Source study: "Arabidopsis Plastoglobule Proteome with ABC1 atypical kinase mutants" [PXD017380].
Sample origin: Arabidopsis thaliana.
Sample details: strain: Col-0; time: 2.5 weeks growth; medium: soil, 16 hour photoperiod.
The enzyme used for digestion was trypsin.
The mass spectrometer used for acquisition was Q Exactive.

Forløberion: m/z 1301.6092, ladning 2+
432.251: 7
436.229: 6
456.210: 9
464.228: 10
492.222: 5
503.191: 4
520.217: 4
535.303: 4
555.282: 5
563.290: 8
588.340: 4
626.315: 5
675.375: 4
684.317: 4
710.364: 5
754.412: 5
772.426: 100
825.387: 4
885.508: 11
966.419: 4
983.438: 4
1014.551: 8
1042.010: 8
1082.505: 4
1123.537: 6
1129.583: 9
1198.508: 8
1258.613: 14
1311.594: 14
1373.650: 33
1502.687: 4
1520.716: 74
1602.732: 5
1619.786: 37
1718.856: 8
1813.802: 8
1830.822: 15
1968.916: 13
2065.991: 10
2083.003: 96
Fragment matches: [(432.251, "y4"), (588.340, "y6 +GV"), (675.375, "y7 +S"), (772.426, "y8 +P"), (885.508, "y9 +I"), (1014.551, "y10 +E"), (1129.583, "y11 +D"), (1258.613, "y12 +E"), (1373.650, "y13 +D"), (1520.716, "y14 +F"), (1619.786, "y15 +V"), (1718.856, "y16 +V"), (2083.003, "y19 +PH[Oxidation]N"), (1042.010, "y19^2"), (1123.537, "y20^2 +Y"), (520.217, "b5"), (983.438, "b9"), (1082.505, "b10 +V"), (1830.822, "b16"), (754.412, "y8-H2O"), (1968.916, "y18-NH3"), (2065.991, "y19-NH3"), (503.191, "b5-NH3"), (966.419, "b9-NH3"), (492.222, "a5"), (456.210, "int(PSGVD)"), (464.228, "int(PH[Oxidation]NV)"), (555.282, "int(PSGVDV)"), (710.364, "int(PH[Oxidation]NVVF)")]
Possible identities:
* NNAGYPH[Oxidation]NVVFDEDEIPSGVDVAK	45%
* NNAGYP[Oxidation]HNVVFDEDEIPSGVDVAK	30%
Measured neutral mass: 2601.204 Da